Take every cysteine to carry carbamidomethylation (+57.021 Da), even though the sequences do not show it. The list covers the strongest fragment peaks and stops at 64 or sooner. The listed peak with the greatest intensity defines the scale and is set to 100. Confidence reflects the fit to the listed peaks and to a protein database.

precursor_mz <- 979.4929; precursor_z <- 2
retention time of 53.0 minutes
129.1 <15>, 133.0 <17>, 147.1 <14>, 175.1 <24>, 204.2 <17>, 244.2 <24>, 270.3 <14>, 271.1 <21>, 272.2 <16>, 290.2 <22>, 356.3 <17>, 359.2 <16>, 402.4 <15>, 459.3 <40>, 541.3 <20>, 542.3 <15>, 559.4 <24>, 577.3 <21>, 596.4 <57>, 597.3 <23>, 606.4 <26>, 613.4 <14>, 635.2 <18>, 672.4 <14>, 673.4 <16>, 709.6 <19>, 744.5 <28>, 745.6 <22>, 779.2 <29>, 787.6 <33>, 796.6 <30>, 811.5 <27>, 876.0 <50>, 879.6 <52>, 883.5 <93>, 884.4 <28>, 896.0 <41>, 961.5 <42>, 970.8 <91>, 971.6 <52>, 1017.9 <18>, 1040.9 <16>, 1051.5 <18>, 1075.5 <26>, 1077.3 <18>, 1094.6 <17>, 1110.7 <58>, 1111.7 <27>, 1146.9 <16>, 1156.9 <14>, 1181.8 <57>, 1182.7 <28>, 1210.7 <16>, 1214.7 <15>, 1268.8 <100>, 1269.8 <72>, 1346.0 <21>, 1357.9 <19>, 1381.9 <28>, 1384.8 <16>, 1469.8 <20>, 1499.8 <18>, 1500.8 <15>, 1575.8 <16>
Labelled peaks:
m/z 175.1: y1
m/z 402.4: y3
m/z 459.3: y4
m/z 596.4: y5
m/z 709.6: y6
m/z 796.6: y7
m/z 883.5: y8
m/z 1110.7: y10
m/z 1181.8: y11
m/z 1268.8: y12
m/z 635.2: y12(2+)
m/z 1381.9: y13
m/z 879.6: y16(2+)
m/z 577.3: b5
m/z 1075.5: b10
m/z 1499.8: b14
m/z 270.3: y2-H2O
m/z 559.4: b5-H2O
m/z 672.4: b6-H2O
m/z 970.8: precursor-H2O(2+)
m/z 597.3: y5 iso1
m/z 884.4: y8 iso1
m/z 1111.7: y10 iso1
m/z 1182.7: y11 iso1
m/z 1269.8: y12 iso1
m/z 1500.8: b14 iso1
Candidate peptides:
1) SLCESISANISSIHGNIR	99%
Modifications: only the fixed ones | Formula: C80H136N26O29S | Calculated mass: 1956.9687 Da | Matched intensity: 54% | Cleavages seen: 12 of 17 | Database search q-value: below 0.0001 | Precursor neutral mass: 1956.971 Da | Order not shown by the fragments: S1-L2, C3-S5, N9-I10, N16-I17

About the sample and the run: The sample under study is from Arabidopsis thaliana. For digestion, trypsin was used. The instrument was Orbitrap Fusion. Fragment tolerance: 0.5 m/z.